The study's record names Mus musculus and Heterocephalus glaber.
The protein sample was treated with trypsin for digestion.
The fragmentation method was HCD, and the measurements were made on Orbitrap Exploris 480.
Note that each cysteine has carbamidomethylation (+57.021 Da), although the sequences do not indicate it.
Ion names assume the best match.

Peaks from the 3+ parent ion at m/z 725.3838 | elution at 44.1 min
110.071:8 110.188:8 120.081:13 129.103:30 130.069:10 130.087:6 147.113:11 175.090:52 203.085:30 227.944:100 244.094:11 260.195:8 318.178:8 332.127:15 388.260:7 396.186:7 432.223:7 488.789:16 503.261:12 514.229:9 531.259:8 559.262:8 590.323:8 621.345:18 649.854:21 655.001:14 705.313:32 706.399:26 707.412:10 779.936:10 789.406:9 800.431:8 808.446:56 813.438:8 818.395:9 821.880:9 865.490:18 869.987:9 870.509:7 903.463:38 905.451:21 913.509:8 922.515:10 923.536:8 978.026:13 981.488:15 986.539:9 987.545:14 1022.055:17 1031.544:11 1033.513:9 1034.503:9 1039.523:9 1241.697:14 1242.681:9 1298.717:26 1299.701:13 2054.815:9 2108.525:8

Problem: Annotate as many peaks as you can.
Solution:
| m/z | ion |
|---|---|
| 120.081 | immonium F |
| 129.103 | y1-H2O |
| 130.087 | y1-NH3 |
| 147.113 | y1 |
| 175.090 | a2 |
| 203.085 | b2 |
| 244.094 | internal EN |
| 260.195 | y2 |
| 332.127 | b3 |
| 388.260 | y3 |
| 432.223 | internal NLGF |
| 531.259 | a5 |
| 559.262 | b5 |
| 590.323 | y5 |
| 621.345 | y11++ |
| 649.854 | y12++ |
| 706.399 | y13++ |
| 779.936 | y14++ |
| 789.406 | y7 |
| 808.446 | y15++ |
| 903.463 | y8 |
| 913.509 | y17-NH3++ |
| 978.026 | y18-NH3++ |
| 986.539 | y18++ |
| 1022.055 | y19++ |
| 1031.544 | y9 |
| 1241.697 | y11 |
| 1298.717 | y12 |

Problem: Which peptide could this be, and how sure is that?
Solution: MAENLGFLGPLKNQASDQIK (high, 99%)

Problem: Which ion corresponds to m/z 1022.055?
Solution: The peak at m/z 1022.055 is the ion y19++, which here means the last 19 residues (AENLGFLGPLKNQASDQIK), charge 2+.

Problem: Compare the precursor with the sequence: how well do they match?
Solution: m/z (calc) = 725.3807; error = +4.3 ppm.